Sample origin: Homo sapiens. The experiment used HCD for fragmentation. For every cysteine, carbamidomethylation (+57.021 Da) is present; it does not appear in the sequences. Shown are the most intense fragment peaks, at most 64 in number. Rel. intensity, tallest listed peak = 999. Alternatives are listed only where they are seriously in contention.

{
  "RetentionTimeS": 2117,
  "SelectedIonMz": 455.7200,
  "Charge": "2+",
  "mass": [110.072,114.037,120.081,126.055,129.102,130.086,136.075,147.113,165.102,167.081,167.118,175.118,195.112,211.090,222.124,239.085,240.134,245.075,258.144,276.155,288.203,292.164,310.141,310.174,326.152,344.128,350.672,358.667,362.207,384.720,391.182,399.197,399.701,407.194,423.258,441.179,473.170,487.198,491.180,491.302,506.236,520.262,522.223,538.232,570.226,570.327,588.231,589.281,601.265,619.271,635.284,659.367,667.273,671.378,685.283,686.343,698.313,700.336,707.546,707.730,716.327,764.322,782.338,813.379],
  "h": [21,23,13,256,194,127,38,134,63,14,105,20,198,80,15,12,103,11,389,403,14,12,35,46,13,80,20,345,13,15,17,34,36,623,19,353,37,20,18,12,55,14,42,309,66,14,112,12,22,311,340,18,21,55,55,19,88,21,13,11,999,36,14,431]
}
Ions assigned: 129.102 = y1-H2O; 130.086 = y1-NH3; 147.113 = y1; 167.118 = a2; 195.112 = b2; 245.075 = internal DE; 258.144 = y2-H2O; 276.155 = y2; 292.164 = b3; 310.141 = y5++; 326.152 = internal PPM; 344.128 = internal PMD; 358.667 = y6++; 391.182 = y3; 407.194 = y7++; 441.179 = internal PPMD; 473.170 = internal PMDE; 520.262 = b5; 522.223 = y4; 538.232 = internal PPPMD; 570.226 = internal PPMDE; 601.265 = y5-H2O; 619.271 = y5; 635.284 = b6; 667.273 = internal PPPMDE; 698.313 = y6-H2O; 716.327 = y6; 764.322 = b7; 813.379 = y7
Top hit: PPPPMDEK
ID confidence: secure, 99%
Close rivals: none
Modified residues: none
Formula: C40H63N9O13S
Monoisotopic mass: 909.4266 Da
Explained intensity: 82%
Precursor neutral mass: 909.425 Da
Order not fixed by the main ion series: none